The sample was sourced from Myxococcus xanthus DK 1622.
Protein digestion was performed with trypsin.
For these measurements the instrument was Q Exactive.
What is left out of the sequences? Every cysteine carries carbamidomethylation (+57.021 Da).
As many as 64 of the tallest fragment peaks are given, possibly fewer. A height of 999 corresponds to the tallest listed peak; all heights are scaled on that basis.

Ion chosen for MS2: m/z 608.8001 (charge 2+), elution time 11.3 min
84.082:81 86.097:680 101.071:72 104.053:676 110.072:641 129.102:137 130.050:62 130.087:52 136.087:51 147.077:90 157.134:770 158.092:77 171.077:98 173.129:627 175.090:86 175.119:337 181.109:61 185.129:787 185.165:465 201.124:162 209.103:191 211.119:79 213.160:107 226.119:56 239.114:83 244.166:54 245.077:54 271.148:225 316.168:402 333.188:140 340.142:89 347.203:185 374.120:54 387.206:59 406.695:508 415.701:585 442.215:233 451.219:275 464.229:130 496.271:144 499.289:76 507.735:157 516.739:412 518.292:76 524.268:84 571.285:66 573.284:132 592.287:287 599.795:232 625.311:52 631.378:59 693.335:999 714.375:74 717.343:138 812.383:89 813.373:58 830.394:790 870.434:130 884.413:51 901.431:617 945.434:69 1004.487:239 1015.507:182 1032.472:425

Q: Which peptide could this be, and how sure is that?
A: ALMAHTQMSAR
How sure: firm
Could also be: n/a

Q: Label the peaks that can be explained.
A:
* 86.097 = immonium L/I
* 101.071 = immonium Q
* 104.053 = immonium M
* 110.072 = immonium H
* 157.134 = a2
* 158.092 = y1-NH3
* 175.119 = y1
* 181.109 = AH-CO internal
* 185.129 = b2
* 209.103 = AH internal
* 211.119 = HT-CO internal
* 239.114 = HT internal
* 316.168 = b3
* 333.188 = y3
* 340.142 = MAH internal
* 387.206 = b4
* 406.695 = y7-H2O^2
* 415.701 = y7^2
* 442.215 = y8-H2O^2
* 451.219 = y8^2
* 464.229 = y4
* 496.271 = a5
* 507.735 = y9-H2O^2
* 516.739 = y9^2
* 524.268 = b5
* 573.284 = y10^2
* 592.287 = y5
* 599.795 = p-H2O^2
* 625.311 = b6
* 693.335 = y6
* 812.383 = y7-H2O
* 813.373 = y7-NH3
* 830.394 = y7
* 884.413 = b8
* 901.431 = y8
* 1032.472 = y9

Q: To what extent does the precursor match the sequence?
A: Taking 608.7999 as the calculated m/z, the error equals +0.3 ppm.